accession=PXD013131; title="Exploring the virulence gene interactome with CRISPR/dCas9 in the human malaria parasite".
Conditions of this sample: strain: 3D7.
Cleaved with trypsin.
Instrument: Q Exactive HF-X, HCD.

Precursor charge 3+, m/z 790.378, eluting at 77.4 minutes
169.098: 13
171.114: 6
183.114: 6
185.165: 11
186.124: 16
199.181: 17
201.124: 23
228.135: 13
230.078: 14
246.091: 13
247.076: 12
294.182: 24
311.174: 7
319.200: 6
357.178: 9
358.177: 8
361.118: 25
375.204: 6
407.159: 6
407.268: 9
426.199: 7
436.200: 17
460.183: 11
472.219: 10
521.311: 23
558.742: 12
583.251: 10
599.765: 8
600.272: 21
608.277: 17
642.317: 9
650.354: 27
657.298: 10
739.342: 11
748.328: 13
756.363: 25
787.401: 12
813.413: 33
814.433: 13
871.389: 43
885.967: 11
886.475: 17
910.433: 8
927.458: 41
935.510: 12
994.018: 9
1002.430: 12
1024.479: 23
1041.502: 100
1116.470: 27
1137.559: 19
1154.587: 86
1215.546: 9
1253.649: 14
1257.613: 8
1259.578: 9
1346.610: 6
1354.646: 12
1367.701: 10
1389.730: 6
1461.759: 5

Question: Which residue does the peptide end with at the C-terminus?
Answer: It is lysine (K).

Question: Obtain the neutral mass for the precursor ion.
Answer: 2368.112 Da, where the mass equals 3 times (m/z − 1.00728).

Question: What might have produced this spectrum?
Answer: NDKNQGVDMNVLNNYENLFK [99%]

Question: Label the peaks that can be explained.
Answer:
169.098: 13 ?
171.114: 6 ?
183.114: 6 ?
185.165: 11 ?
186.124: 16 ?
199.181: 17 ?
201.124: 23 ?
228.135: 13 int. LN
230.078: 14 b(2)+
246.091: 13 int. MN
247.076: 12 int. DM
294.182: 24 y(2)+
311.174: 7 ?
319.200: 6 ?
357.178: 9 int. ENL
358.177: 8 b(3)+
361.118: 25 int. DMN
375.204: 6 int. NLF
407.159: 6 int. NYE
407.268: 9 y(3)+
426.199: 7 ?
436.200: 17 b(8)++
460.183: 11 int. VDMN
472.219: 10 b(4)+
521.311: 23 y(4)+
558.742: 12 b(10)++
583.251: 10 b(5)-NH3+
599.765: 8 b(11)-NH3++
600.272: 21 b(5)+
608.277: 17 b(11)++
642.317: 9 ?
650.354: 27 y(5)+
657.298: 10 b(6)+
739.342: 11 b(7)-NH3+
748.328: 13 ?
756.363: 25 b(7)+
787.401: 12 ?
813.413: 33 y(6)+
814.433: 13 ?
871.389: 43 b(8)+
885.967: 11 ?
886.475: 17 ?
910.433: 8 y(7)-NH3+
927.458: 41 y(7)+
935.510: 12 ?
994.018: 9 ?
1002.430: 12 b(9)+
1024.479: 23 y(8)-NH3+
1041.502: 100 y(8)+
1116.470: 27 b(10)+
1137.559: 19 y(9)-NH3+
1154.587: 86 y(9)+
1215.546: 9 b(11)+
1253.649: 14 y(10)+
1257.613: 8 ?
1259.578: 9 ?
1346.610: 6 ?
1354.646: 12 ?
1367.701: 10 y(11)+
1389.730: 6 ?
1461.759: 5 ?

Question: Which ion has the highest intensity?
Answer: Assignment for m/z 1041.502: y(8)+, i.e. the last 8 residues (NNYENLFK), charge 1+.

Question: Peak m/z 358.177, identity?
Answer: The signal at m/z 358.177 corresponds to b(3)+, namely the first 3 residues (NDK), charge 1+.

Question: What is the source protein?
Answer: Merozoite surface protein 9 (MSP9, Q8I5D2), residues 26 to 45.